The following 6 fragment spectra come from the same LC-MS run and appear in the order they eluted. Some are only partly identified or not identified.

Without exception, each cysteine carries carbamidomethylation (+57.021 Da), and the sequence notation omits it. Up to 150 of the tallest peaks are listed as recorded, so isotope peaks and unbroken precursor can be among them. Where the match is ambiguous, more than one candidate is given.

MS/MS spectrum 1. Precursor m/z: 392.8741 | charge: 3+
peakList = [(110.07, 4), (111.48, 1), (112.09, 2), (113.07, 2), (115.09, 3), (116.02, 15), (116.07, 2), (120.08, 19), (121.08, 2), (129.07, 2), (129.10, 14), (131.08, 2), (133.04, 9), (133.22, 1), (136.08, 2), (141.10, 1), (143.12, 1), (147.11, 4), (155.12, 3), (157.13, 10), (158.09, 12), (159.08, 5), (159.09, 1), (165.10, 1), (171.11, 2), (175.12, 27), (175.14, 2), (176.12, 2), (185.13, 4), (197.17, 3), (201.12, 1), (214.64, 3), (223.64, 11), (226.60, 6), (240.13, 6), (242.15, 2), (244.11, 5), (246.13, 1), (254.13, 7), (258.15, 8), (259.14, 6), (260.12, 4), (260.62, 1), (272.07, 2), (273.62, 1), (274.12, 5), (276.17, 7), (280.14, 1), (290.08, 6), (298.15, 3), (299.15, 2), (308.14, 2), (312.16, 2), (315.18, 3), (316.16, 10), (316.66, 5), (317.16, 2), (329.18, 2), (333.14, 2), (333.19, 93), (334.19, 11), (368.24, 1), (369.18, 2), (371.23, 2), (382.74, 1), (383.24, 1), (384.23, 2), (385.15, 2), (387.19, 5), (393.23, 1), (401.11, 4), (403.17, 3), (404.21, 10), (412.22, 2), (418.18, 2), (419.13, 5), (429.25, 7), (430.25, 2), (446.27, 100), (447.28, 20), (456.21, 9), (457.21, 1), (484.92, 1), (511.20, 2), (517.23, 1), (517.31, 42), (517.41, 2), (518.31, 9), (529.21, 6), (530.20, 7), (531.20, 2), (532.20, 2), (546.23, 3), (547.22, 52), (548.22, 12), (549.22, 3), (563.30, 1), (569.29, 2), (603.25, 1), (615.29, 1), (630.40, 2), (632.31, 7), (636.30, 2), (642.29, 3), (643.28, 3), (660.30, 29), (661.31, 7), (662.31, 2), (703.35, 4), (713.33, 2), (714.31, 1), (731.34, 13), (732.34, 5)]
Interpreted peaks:
| m/z | ion |
|---|---|
| 112.09 | imm. R-NH3 |
| 131.08 | internal-GT-CO |
| 133.04 | imm. C(cam) |
| 143.12 | internal-LG-CO |
| 157.13 | internal-LA-CO |
| 158.09 | y1-NH3 |
| 159.08 | internal-GT |
| 171.11 | internal-LG |
| 175.12 | y1 |
| 176.12 | y1 13C |
| 185.13 | internal-LA |
| 214.64 | y4-H2O 2+ |
| 223.64 | y4 2+ |
| 240.13 | b2-H2O |
| 242.15 | internal-ALG |
| 258.15 | b2 |
| 259.14 | y2-NH3 |
| 274.12 | b4 2+ |
| 276.17 | y2 |
| 290.08 | internal-Q(deam)C |
| 315.18 | y3-H2O |
| 316.16 | y3-NH3 |
| 317.16 | y3-NH3 13C |
| 333.19 | y3 |
| 334.19 | y3 13C |
| 369.18 | b3-H2O |
| 387.19 | b3 |
| 401.11 | internal-EQ(deam)C-H2O |
| 403.17 | internal-Q(deam)CL |
| 419.13 | internal-EQ(deam)C |
| 429.25 | y4-NH3 |
| 446.27 | y4 |
| 447.28 | y4 13C |
| 517.31 | y5 |
| 518.31 | y5 13C |
| 529.21 | b4-H2O |
| 530.20 | b4-NH3 |
| 531.20 | b4-NH3 13C |
| 547.22 | b4 |
| 548.22 | b4 13C |
| 549.22 | b4 13C2 |
| 630.40 | y6 |
| 632.31 | a5 |
| 642.29 | b5-H2O |
| 643.28 | b5-NH3 |
| 660.30 | b5 |
| 661.31 | b5 13C |
| 662.31 | b5 13C2 |
| 703.35 | a6 |
| 713.33 | b6-H2O |
| 714.31 | b6-NH3 |
| 731.34 | b6 |
| 732.34 | b6 13C |
Sequences that fit: {"KEQ(deam)CLALGTR": "99%"}
Cleavages seen: 8 of 9; Stretches of unproven order: K1-E2

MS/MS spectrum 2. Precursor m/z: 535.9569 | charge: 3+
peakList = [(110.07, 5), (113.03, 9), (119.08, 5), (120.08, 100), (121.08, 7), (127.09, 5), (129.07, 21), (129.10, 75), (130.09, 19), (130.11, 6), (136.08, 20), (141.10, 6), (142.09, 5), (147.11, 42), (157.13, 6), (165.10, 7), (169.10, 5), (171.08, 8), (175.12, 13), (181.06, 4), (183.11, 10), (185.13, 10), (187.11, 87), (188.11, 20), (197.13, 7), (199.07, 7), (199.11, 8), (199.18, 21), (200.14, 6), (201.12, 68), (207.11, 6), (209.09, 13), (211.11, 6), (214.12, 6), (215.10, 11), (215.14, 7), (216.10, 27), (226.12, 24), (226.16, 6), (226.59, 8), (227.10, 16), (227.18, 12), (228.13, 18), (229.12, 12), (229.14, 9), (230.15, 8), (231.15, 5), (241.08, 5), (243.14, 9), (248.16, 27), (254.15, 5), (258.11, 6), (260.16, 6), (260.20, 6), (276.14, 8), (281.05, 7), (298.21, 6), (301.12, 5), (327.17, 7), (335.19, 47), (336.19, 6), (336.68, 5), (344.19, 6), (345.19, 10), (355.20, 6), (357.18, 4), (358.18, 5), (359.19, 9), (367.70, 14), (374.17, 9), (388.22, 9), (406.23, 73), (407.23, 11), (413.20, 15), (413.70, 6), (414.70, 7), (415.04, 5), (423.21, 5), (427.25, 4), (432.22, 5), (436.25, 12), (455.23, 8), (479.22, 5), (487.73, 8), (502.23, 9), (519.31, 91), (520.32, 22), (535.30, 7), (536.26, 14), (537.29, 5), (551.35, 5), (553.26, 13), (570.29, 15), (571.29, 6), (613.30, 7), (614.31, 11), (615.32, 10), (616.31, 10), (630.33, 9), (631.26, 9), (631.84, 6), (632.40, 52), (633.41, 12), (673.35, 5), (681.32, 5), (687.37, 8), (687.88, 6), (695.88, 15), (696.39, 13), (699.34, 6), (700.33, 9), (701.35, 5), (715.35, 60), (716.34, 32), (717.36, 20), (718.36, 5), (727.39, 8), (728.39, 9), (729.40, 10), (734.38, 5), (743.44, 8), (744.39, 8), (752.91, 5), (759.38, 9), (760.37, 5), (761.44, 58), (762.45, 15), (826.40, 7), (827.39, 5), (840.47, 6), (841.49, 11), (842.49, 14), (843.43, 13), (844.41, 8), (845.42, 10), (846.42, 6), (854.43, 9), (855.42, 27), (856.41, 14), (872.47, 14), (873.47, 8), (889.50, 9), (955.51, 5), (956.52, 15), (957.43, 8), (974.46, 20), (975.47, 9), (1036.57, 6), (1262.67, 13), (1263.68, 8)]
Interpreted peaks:
| m/z | ion |
|---|---|
| 120.08 | imm. F |
| 121.08 | imm. F 13C |
| 129.10 | y1-H2O |
| 130.09 | y1-NH3 |
| 130.11 | y1-H2O 13C |
| 147.11 | y1 |
| 157.13 | internal-IA-CO |
| 185.13 | internal-IA |
| 199.07 | b2-NH3 |
| 199.11 | internal-PQ(deam)-CO |
| 199.18 | internal-II-CO |
| 216.10 | b2 |
| 226.16 | internal-KP |
| 227.10 | internal-PQ(deam) |
| 227.18 | internal-II |
| 248.16 | y2 |
| 258.11 | internal-QE |
| 260.16 | y5 2+ |
| 276.14 | internal-FQ |
| 327.17 | b3-NH3 |
| 335.19 | y3 |
| 344.19 | b3 |
| 355.20 | internal-KPQ(deam) |
| 359.19 | b6 2+ |
| 374.17 | internal-PQ(deam)F |
| 388.22 | y4-H2O |
| 406.23 | y4 |
| 407.23 | y4 13C |
| 414.70 | b7-NH3 2+ |
| 423.21 | b7 2+ |
| 436.25 | y8-H2O 2+ |
| 479.22 | b8-NH3 2+ |
| 487.73 | b8 2+ |
| 502.23 | internal-PQ(deam)FQ |
| 519.31 | y5 |
| 520.32 | y5 13C |
| 553.26 | b5-NH3 |
| 570.29 | b5 |
| 571.29 | b5 13C |
| 631.84 | y11 2+ |
| 632.40 | y6 |
| 633.41 | y6 13C |
| 687.37 | y12-NH3 2+ |
| 687.88 | y12-NH3 2+ 13C |
| 695.88 | y12 2+ |
| 696.39 | y12 2+ 13C |
| 699.34 | b6-H2O |
| 700.33 | b6-NH3 |
| 717.36 | b6 |
| 718.36 | b6 13C |
| 744.39 | y13-NH3 2+ |
| 761.44 | y7 |
| 762.45 | y7 13C |
| 845.42 | b7 |
| 846.42 | b7 13C |
| 872.47 | y8-NH3 |
| 873.47 | y8-NH3 13C |
| 889.50 | y8 |
| 957.43 | b8-NH3 |
| 974.46 | b8 |
| 975.47 | b8 13C |
| 1036.57 | y9 |
| 1262.67 | y11 |
| 1263.68 | y11 13C |
Sequences that fit: {"TNKPQ(deam)FQEIIASTK": "95%"}
Cleavages seen: 11 of 13; Stretches of unproven order: T1-N2, P4-Q5

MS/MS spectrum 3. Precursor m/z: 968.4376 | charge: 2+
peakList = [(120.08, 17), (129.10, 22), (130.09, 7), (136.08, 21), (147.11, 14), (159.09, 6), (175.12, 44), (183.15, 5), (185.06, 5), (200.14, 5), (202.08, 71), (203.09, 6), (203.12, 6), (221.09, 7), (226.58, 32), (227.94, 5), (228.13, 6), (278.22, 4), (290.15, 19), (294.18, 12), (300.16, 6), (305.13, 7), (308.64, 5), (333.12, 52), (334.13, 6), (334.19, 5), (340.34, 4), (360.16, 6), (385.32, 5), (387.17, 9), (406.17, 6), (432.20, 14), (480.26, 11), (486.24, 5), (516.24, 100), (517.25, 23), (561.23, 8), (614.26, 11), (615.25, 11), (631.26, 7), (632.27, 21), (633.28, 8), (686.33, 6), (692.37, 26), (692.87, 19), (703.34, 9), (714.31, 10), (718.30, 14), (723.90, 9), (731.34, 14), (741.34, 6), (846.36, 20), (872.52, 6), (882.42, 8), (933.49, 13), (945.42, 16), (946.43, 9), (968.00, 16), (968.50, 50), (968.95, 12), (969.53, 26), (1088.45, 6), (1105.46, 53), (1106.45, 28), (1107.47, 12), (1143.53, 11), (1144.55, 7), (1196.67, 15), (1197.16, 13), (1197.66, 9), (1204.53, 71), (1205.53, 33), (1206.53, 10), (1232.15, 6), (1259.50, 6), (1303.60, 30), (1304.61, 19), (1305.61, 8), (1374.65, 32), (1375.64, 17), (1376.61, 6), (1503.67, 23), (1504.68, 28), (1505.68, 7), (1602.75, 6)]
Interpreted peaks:
| m/z | ion |
|---|---|
| 175.12 | y1 |
| 185.06 | b2-NH3 |
| 202.08 | b2 |
| 203.09 | b2 13C |
| 228.13 | internal-VQ |
| 290.15 | y2 |
| 300.16 | internal-VEA |
| 305.13 | a3 |
| 333.12 | b3 |
| 334.13 | b3 13C |
| 360.16 | internal-MVE |
| 432.20 | b4 |
| 516.24 | y4 |
| 517.25 | y4 13C |
| 561.23 | b5 |
| 614.26 | b6-H2O |
| 615.25 | b6-NH3 |
| 631.26 | y5 |
| 632.27 | b6 |
| 633.28 | b6 13C |
| 703.34 | a7 |
| 714.31 | b7-NH3 |
| 718.30 | y6 |
| 731.34 | b7 |
| 846.36 | y7 |
| 945.42 | y8 |
| 946.43 | y8 13C |
| 1088.45 | y9-NH3 |
| 1105.46 | y9 |
| 1106.45 | y9 13C |
| 1204.53 | y10 |
| 1205.53 | y10 13C |
| 1206.53 | y10 13C2 |
| 1303.60 | y11 |
| 1304.61 | y11 13C |
| 1305.61 | y11 13C2 |
| 1374.65 | y12 |
| 1375.64 | y12 13C |
| 1503.67 | y13 |
| 1504.68 | y13 13C |
| 1505.68 | y13 13C2 |
| 1602.75 | y14 |
Sequences that fit: {"SNMVEAVVCVQSDPEDR isolated at M+1": "99%"}
Cleavages seen: 14 of 16; Stretches of unproven order: S1-N2, P14-E15

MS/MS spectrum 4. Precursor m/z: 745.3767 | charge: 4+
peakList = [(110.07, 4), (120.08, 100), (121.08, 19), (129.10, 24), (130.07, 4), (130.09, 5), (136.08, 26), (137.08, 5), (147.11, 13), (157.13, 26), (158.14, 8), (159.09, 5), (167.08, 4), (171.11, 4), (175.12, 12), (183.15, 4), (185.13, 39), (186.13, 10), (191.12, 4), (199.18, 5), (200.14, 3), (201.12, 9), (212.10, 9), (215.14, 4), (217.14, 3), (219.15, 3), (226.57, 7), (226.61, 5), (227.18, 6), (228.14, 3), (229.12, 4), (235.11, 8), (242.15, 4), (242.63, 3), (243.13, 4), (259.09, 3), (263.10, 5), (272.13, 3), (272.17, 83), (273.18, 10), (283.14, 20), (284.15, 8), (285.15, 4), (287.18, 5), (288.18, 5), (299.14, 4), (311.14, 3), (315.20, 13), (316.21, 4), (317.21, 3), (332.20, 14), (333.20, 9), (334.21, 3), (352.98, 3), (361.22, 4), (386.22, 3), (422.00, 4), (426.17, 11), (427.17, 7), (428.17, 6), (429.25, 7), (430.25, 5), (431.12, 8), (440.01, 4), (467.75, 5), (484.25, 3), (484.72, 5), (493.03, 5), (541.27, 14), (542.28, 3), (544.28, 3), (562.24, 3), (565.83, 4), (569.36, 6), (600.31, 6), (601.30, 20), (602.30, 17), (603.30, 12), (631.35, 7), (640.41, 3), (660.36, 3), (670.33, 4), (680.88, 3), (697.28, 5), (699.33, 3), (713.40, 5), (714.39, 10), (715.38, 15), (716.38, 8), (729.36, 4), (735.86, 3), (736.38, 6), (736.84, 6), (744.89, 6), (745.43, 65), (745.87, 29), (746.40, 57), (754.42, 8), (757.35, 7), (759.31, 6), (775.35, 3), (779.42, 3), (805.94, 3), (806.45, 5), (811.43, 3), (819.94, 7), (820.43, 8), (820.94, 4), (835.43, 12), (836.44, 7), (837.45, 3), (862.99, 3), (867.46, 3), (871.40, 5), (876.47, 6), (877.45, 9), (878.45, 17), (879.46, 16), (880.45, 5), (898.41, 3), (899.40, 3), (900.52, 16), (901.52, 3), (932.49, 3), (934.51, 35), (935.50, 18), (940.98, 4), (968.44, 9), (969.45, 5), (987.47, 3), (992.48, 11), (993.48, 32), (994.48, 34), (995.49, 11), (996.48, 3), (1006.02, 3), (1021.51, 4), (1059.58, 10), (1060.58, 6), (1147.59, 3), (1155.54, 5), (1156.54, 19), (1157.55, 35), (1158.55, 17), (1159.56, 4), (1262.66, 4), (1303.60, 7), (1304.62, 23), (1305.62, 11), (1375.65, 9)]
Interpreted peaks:
| m/z | ion |
|---|---|
| 120.08 | imm. F |
| 121.08 | imm. F 13C |
| 136.08 | imm. Y |
| 137.08 | imm. Y 13C |
| 175.12 | y1 |
| 242.63 | y4 2+ |
| 272.17 | y2 |
| 273.18 | y2 13C |
| 299.14 | internal-PNS |
| 484.25 | y4 |
| 484.72 | y9 2+ |
| 541.27 | y5 |
| 542.28 | y5 13C |
| 569.36 | b5 |
| 640.41 | b6 |
| 670.33 | y6 |
| 680.88 | b12 2+ |
| 754.42 | b13 2+ |
| 757.35 | y7 |
| 811.43 | b14-NH3 2+ |
| 819.94 | b14 2+ |
| 820.43 | b14 2+ 13C |
| 820.94 | b14 2+ 13C2 |
| 867.46 | b15-H2O 2+ |
| 871.40 | y8 |
| 876.47 | b15 2+ |
| 932.49 | b16-NH3 2+ |
| 940.98 | b16 2+ |
| 968.44 | y9 |
| 969.45 | y9 13C |
Sequences that fit: {"KLVEVASDKYNLFMIEEPNSEGPDPR isolated at M+1": "99%"}
Cleavages seen: 15 of 25; Stretches of unproven order: K1-V5, S7-L12, P23-D24

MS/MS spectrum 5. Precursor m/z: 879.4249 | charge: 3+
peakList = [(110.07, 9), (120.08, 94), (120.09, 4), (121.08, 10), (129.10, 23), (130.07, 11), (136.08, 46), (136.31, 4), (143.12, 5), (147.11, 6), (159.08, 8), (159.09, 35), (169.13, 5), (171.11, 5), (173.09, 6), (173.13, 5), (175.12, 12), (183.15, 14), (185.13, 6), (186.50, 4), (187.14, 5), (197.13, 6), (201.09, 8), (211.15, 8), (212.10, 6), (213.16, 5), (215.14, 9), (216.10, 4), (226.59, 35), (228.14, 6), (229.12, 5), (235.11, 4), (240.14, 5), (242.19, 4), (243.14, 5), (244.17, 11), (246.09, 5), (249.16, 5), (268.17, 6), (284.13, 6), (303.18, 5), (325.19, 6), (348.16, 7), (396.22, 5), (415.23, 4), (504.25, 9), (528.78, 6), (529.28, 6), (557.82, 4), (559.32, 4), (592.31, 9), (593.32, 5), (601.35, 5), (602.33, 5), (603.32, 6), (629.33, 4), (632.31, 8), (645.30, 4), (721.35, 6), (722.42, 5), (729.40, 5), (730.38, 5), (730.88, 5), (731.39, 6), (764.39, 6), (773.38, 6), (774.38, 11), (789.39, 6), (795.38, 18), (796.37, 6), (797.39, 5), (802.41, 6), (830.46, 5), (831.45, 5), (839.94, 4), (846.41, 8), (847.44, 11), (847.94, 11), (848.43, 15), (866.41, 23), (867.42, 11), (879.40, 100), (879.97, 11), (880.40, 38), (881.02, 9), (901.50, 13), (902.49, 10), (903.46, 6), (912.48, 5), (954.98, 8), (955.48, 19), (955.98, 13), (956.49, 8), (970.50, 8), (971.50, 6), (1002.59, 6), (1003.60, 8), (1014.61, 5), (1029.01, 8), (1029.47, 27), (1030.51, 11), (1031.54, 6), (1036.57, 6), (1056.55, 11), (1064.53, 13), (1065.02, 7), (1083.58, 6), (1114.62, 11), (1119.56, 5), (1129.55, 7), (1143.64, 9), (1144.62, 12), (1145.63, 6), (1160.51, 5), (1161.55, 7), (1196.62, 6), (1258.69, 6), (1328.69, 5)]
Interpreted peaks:
| m/z | ion |
|---|---|
| 120.08 | imm. F |
| 121.08 | imm. F 13C |
| 136.08 | imm. Y |
| 175.12 | y1 |
| 216.10 | internal-TGG |
| 228.14 | internal-GGL |
| 246.09 | internal-MGG |
| 303.18 | y3 |
| 504.25 | y5 |
| 632.31 | y6 |
| 645.30 | y11-H2O 2+ |
| 795.38 | y7 |
| 866.41 | y8 |
| 867.42 | y8 13C |
| 970.50 | b11 |
| 971.50 | b11 13C |
| 1029.47 | y9 |
| 1083.58 | b12 |
| 1160.51 | y10 |
| 1196.62 | b13-H2O |
| 1328.69 | b15 |
Sequences that fit: {"GPSMVTGGLIGLMGGFMYAYQNSAGR isolated at M+1": "90%"}
Cleavages seen: 11 of 25; Stretches of unproven order: G1-G11, M13-G15, N22-S23, A24-G25

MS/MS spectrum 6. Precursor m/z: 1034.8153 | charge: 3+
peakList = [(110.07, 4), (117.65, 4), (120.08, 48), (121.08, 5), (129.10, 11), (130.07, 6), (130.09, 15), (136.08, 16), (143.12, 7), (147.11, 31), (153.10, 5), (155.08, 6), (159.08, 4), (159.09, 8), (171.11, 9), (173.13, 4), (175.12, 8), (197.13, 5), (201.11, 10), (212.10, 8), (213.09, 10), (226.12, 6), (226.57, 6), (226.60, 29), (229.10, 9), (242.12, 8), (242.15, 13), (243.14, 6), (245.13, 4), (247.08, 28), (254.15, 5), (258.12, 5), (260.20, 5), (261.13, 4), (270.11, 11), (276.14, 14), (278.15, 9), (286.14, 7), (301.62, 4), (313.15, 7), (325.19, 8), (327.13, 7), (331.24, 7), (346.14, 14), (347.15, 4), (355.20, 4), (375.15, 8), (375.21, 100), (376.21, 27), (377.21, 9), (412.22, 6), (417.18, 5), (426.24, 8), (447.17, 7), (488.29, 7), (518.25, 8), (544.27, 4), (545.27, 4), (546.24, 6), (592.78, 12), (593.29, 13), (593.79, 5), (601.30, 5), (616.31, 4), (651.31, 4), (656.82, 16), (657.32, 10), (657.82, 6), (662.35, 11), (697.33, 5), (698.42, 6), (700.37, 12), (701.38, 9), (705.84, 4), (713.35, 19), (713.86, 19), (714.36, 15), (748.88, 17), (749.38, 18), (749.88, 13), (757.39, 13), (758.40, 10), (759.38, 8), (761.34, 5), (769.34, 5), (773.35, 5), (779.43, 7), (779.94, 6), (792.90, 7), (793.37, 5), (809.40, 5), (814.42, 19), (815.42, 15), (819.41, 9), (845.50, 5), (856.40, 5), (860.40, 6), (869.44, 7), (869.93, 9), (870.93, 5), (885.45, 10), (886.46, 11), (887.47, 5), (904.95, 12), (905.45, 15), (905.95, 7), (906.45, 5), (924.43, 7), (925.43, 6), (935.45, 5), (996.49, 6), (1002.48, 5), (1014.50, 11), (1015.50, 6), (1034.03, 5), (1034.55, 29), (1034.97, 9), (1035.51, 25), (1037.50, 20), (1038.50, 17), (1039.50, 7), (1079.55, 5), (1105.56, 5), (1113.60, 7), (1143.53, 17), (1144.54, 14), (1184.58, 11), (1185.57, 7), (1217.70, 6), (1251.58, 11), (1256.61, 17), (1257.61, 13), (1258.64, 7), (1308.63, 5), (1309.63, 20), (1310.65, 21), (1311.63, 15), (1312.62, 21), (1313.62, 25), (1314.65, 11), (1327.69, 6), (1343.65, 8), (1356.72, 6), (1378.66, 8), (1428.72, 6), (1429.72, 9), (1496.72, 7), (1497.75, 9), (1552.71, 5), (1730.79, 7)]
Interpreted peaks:
| m/z | ion |
|---|---|
| 110.07 | imm. H |
| 120.08 | imm. F |
| 121.08 | imm. F 13C |
| 129.10 | y1-H2O |
| 130.09 | y1-NH3 |
| 136.08 | imm. Y |
| 147.11 | y1 |
| 159.09 | imm. W |
| 247.08 | b2 |
| 260.20 | y2 |
| 331.24 | y3 |
| 346.14 | b3 |
| 347.15 | b3 13C |
| 417.18 | b4 |
| 601.30 | b6 |
| 779.43 | y7 |
| 856.40 | y14-H2O 2+ |
| 1079.55 | y10 |
| 1378.66 | y23 2+ |
Sequences that fit: {"MDVAALDMLQFHWWDYANDGYLDALK isolated at M+1": "80%"}

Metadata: Organism: Arabidopsis thaliana. Recorded for this sample: strain: Col-0; genotype: wild type; treatment: 15N metabolic labelling. Proteolysis was carried out with trypsin. Recorded with HCD fragmentation (instrument: Orbitrap Exploris 240).